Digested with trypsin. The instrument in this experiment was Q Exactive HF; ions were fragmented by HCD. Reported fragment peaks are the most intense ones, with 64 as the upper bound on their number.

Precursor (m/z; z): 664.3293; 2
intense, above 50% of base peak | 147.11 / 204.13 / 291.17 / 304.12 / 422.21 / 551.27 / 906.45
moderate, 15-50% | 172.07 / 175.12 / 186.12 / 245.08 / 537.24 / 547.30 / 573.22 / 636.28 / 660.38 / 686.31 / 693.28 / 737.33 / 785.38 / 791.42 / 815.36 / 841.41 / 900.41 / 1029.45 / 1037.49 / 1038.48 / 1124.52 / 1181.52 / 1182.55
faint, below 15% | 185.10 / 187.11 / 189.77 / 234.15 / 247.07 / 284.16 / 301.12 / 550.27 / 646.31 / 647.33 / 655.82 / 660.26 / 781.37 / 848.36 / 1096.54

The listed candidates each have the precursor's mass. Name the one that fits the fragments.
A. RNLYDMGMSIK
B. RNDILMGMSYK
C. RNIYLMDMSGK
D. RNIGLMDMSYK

(C)

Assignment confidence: 99%
Fragment assignments: 147.11 is y1; 186.12 is y2-H2O; 187.11 is y2-NH3; 204.13 is y2; 247.07 is int MD; 291.17 is y3; 422.21 is y4; 537.24 is y5; 547.30 is b4; 655.82 is p-NH3++; 660.38 is b5; 781.37 is y7; 791.42 is b6; 906.45 is b7; 1037.49 is b8; 1124.52 is b9
Probably mixed in: HGC(cam)AFLVDEVQTGGGC(cam)TGK (3+, m/z 664.97): 573.22 is b5; 636.28 is y7; 686.31 is b6; 737.33 is y8; 785.38 is b7; 1029.45 is b9